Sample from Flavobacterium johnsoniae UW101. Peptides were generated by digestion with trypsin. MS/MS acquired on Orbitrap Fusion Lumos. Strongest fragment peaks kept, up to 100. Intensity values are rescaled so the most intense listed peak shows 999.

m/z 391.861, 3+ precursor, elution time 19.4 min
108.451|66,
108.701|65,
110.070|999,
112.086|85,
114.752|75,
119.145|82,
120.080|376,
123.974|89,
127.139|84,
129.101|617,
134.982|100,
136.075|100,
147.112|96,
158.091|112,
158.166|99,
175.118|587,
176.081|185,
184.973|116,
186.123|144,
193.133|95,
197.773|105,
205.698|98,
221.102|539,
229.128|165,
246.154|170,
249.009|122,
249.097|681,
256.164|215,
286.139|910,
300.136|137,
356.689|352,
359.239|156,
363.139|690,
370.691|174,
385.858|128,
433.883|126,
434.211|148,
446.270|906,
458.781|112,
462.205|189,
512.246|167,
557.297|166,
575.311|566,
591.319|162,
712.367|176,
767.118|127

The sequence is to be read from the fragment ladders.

The precursor m/z of 391.861 at charge 3+ translates to a neutral mass of 1172.561 Da.

y series, read from the C-terminus, beginning at water plus a proton (19.018):
y1 175.118: +156.100 = R
y2 246.154: +71.036 = A
y3 359.239: +113.085 = L/I
y4 446.270: +87.031 = S
y5 575.311: +129.041 = E
y6 712.367: +137.056 = H
Mass difference, last y ion to MH+: 461.20 = an unresolved gap

The b-ion series, read from the N-terminus, with a start of 1.007 (one proton):
b2 249.097: +248.090 = possibly M(+15.99) + T
b3 363.139: +114.042 = N
b4 462.205: +99.066 = V

These steps get as far as {248.090}NVHESLAR, leaving the gaps open. Mass does not tell L from I, so L stands for either.

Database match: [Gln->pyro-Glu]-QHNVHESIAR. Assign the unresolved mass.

248.090 Da is [Gln->pyro-Glu]-QH, whose residues add up to 248.091.
Total: 1172.569 Da calculated, 1172.561 Da from the precursor.

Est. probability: 99%
Peak identities:
- 110.07: imm. H
- 112.09: imm. R-NH3
- 158.09: y1-NH3
- 175.12: y1
- 221.10: a2
- 229.13: y2-NH3
- 246.15: y2
- 249.10: b2
- 300.14: b5²⁺
- 356.69: y6²⁺
- 359.24: y3
- 363.14: b3
- 385.86: prec-H2O³⁺
- 434.21: a4
- 446.27: y4
- 462.21: b4
- 557.30: y5-H2O
- 575.31: y5
- 712.37: y6